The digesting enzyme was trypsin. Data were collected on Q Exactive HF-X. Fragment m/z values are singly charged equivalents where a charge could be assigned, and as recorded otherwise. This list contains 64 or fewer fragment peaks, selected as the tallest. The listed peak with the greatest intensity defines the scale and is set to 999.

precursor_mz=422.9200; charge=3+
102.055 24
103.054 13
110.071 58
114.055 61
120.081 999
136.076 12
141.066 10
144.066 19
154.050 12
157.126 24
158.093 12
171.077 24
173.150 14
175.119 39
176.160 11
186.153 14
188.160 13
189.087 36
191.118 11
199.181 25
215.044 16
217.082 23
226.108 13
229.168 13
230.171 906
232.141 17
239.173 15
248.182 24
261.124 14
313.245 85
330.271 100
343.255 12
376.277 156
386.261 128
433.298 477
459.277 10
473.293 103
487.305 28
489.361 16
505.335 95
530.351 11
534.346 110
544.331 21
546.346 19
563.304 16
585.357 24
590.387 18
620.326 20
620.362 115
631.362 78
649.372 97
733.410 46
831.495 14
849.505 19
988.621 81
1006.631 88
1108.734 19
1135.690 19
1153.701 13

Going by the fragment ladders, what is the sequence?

The neutral mass is 1265.738 Da for the 3+ precursor at m/z 422.9200.

Starting from water plus a proton (19.018), the y series reads from the C-terminus:
y1 376.277: +357.259 = K(+229.16)
y2 433.298: +57.021 = G
y3 534.346: +101.048 = T
y4 649.372: +115.026 = D
y5 1006.631: +357.259 = K(+229.16)
y6 1153.701: +147.070 = F
From: last y ion; to: whole peptide (MH+); difference: 113.04 = A with the terminal +42.01

b ions: N-terminus first, starting mass one proton (1.007):
b1 114.055: +113.048 = A with the terminal +42.01
b2 261.124: +147.069 = F
b4 733.410: +472.286 = possibly D + K(+229.16) (order not shown)
Gap between the last b ion and the whole peptide (MH+, less water): 515.32 = an unread stretch

The sequence assigned to this spectrum is [Acetyl]-AFK[TMT6plex]DTGK[TMT6plex], and its computed mass is 1265.739 Da.

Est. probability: 99%
Explained peaks: b1+ at 114.06 | imm F at 120.08 | DT-CO internal at 189.09 | DT internal at 217.08 | intact tag at 230.17 | b2+ at 261.12 | y1+ at 376.28 | y2+ at 433.30 | K[TMT6plex]D internal at 473.29 | FK[TMT6plex] internal at 505.34 | y3+ at 534.35 | a3+ at 590.39 | FK[TMT6plex]D internal at 620.36 | y4-H2O+ at 631.36 | y4+ at 649.37 | b4+ at 733.41 | y5-H2O+ at 988.62 | y5+ at 1006.63 | y6-H2O+ at 1135.69 | y6+ at 1153.70